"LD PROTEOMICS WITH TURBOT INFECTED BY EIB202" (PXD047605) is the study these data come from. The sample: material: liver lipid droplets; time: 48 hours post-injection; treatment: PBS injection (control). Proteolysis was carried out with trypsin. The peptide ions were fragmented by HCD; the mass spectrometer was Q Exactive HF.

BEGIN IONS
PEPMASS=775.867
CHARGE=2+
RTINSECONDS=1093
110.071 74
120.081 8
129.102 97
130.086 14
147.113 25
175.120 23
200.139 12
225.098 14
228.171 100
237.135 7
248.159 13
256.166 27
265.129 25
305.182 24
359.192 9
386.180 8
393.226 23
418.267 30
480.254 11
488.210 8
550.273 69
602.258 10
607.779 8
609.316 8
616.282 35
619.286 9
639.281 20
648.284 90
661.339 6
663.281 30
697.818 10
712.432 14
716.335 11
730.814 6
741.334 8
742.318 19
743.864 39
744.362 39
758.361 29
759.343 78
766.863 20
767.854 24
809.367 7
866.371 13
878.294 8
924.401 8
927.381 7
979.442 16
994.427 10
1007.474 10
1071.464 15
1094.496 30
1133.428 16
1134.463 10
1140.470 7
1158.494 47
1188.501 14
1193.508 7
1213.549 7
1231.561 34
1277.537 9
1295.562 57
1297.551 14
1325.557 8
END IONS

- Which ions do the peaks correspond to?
  228.171 a2, 129.102 a1, 648.284 y11^2, 110.071 immonium H, 1295.562 y11, 1158.494 y10, 744.362 precursor-CH4SO^2 isotope, 743.864 precursor-CH4SO^2, 616.282 y11-CH4SO^2, 1231.561 y11-CH4SO, 1094.496 y10-CH4SO, 418.267 y4, 256.166 b2, 147.113 y1, 305.182 y3, 393.226 b3, 639.281 y11-H2O^2, 766.863 precursor-H2O^2, 1071.464 y9, 225.098 internal-HS, 130.086 y1-NH3, 248.159 y2, 480.254 b4, 1007.474 y9-CH4SO, 697.818 y12^2, 1277.537 y11-H2O, 924.401 y8, 120.081 immonium F, 609.316 b5-H2O, 1140.470 y10-H2O, 237.135 internal-VH, 809.367 y7

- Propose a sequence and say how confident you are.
  [Carbamidomethyl]-VVHSFDM[Oxidation]EDIGTK, 90%

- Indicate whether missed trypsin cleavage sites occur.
  No site was missed.

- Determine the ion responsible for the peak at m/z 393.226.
  The signal at m/z 393.226 corresponds to b3, namely the first 3 residues (VVH), charge 1+.